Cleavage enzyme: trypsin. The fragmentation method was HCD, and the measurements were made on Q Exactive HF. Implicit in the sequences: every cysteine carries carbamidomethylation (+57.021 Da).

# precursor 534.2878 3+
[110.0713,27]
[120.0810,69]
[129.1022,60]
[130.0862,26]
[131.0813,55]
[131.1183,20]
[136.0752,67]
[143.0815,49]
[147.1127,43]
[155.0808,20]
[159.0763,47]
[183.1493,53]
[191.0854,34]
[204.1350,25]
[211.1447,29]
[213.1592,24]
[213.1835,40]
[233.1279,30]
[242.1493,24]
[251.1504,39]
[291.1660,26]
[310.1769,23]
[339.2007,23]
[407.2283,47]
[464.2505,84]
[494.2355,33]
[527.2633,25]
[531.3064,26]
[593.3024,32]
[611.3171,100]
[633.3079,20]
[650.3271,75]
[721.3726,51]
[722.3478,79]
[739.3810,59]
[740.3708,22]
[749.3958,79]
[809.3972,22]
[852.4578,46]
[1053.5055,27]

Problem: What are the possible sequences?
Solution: LHDQVGVIQFGPYK [almost certain]

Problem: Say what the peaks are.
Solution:
- 611.3171: y5
- 464.2505: y4
- 749.3958: b7
- 722.3478: y6-NH3
- 650.3271: b6
- 120.0810: Imm-F
- 136.0752: Imm-Y
- 129.1022: y1-H2O
- 739.3810: y6
- 407.2283: y3
- 852.4578: y7
- 147.1127: y1
- 251.1504: b2
- 494.2355: b4
- 593.3024: b5
- 110.0713: Imm-H
- 130.0862: y1-NH3
- 213.1592: int VI
- 242.1493: int IQ
- 310.1769: y2
- 633.3079: b6-NH3
- 155.0808: int GP

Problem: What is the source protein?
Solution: Coatomer subunit alpha (COPA, P53621), residues 943 to 956.

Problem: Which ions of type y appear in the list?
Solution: y1, y2, y3, y4, y5, y6 and y7.